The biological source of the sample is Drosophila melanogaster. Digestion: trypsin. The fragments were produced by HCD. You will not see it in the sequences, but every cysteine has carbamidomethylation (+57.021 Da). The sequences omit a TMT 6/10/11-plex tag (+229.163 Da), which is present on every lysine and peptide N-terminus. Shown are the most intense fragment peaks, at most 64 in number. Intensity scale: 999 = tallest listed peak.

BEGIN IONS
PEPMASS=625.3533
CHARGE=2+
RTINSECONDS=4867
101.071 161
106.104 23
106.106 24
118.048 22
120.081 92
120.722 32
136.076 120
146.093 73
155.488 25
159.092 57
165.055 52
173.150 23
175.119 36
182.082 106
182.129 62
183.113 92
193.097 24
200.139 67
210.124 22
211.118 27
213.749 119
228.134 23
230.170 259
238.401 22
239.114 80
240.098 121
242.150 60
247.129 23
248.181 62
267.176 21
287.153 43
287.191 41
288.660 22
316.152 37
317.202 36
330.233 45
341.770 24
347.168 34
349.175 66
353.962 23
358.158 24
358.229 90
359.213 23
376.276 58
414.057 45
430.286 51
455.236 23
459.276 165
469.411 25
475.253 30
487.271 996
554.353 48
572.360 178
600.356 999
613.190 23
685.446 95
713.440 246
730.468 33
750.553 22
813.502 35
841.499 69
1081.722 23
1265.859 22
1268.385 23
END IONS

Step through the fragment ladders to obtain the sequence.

Precursor at m/z 625.3533 and 2+, hence neutral mass 1248.692 Da.

b series from the N-terminal end, starting value H+ (1.007):
b1 287.191: +286.184 = G with the terminal +229.16
b2 358.229: +71.038 = A
b3 487.271: +129.042 = E
b4 600.356: +113.085 = L/I
b5 713.440: +113.084 = L/I
b6 841.499: +128.059 = Q
Beyond the last b ion, up to the whole peptide (MH+, less water): 390.19 = residues left unassigned

Result: GAELLQ[390.19], incomplete where a mass is shown. L is written for L/I.

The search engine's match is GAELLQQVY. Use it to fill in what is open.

The gap of 390.19 is QVY, calculated 390.190.
Whole peptide: calculated 1248.692 Da, measured 1248.692.

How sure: very high, 99%
Explained peaks: 101.071 = Q immonium | 136.076 = Y immonium | 182.082 = y1 | 200.139 = internal-QV-CO | 228.134 = internal-QV | 230.170 = tag ion | 242.150 = internal-LQ | 287.191 = b1 | 330.233 = a2 | 358.229 = b2 | 459.276 = a3 | 487.271 = b3 | 572.360 = a4 | 600.356 = b4 | 685.446 = a5 | 713.440 = b5 | 813.502 = a6 | 841.499 = b6